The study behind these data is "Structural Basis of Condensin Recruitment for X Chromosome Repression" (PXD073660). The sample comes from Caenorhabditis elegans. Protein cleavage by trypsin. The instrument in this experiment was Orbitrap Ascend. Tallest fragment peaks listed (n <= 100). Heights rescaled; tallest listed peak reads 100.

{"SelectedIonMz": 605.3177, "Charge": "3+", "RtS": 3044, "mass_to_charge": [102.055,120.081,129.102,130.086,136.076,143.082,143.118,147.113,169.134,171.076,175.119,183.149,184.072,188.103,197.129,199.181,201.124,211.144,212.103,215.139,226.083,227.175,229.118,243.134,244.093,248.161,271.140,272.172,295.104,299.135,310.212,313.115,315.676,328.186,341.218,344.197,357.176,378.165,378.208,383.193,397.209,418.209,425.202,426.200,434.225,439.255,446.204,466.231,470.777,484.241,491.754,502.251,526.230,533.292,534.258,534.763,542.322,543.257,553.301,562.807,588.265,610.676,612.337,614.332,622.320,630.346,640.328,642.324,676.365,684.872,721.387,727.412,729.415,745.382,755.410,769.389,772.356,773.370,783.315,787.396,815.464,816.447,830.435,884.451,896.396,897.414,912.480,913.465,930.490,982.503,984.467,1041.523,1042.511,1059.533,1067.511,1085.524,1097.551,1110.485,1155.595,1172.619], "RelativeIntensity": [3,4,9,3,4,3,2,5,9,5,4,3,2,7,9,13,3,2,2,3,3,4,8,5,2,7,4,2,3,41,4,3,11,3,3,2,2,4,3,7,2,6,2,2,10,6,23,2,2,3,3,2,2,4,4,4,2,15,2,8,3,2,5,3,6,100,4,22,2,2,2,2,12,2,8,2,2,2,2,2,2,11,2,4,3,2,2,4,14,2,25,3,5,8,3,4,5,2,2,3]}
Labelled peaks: 147.113 y1 +K, 248.161 y2 +T, 434.225 y4 +GE, 533.292 y5 +V, 630.346 y6 +P, 315.676 y6^2, 729.415 y7 +V, 816.447 y8 +S, 930.490 y9 +N, 1059.533 y10 +E, 1172.619 y11 +I, 684.872 y13^2 +PV, 171.076 b2 +(+26)-SG, 299.135 b3 +Q, 446.204 b4 +F, 543.257 b5 +P, 642.324 b6 +V, 755.410 b7 +I, 884.451 b8 +E, 1085.524 b10 +NS, 129.102 y1-H2O, 130.086 y1-NH3, 612.337 y6-H2O, 912.480 y9-H2O, 913.465 y9-NH3, 1041.523 y10-H2O, 1042.511 y10-NH3, 1155.595 y11-NH3, 676.365 y13-NH3^2, 526.230 b5-NH3, 1067.511 b10-H2O, 143.082 a2, 271.140 a3, 418.209 a4, 614.332 a6, 727.412 a7, 169.134 int(PV-CO), 197.129 int(PV), 215.139 int(IE-CO), 226.083 int(EN-H2O), 243.134 int(IE), 244.093 int(EN), 310.212 int(PVI), 344.197 int(FPV), 357.176 int(IEN), 383.193 int(PVGE), 439.255 int(PVIE), 484.241 int(PVGET), 553.301 int(PVIEN), 640.328 int(PVIENS), 102.055 immonium E, 120.081 immonium F
Best candidate: (+26)-SGQFPVIENSVPVGETK
Conf.: strong
PTMs: an acetaldehyde adduct on the N-terminus | Precursor error: +3.0 ppm | Explained intensity: 71% | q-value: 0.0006 | Protein's organism: Caenorhabditis elegans | Measured neutral mass: 1812.931 Da | Stretches of unproven order: S1-G2, G14-E15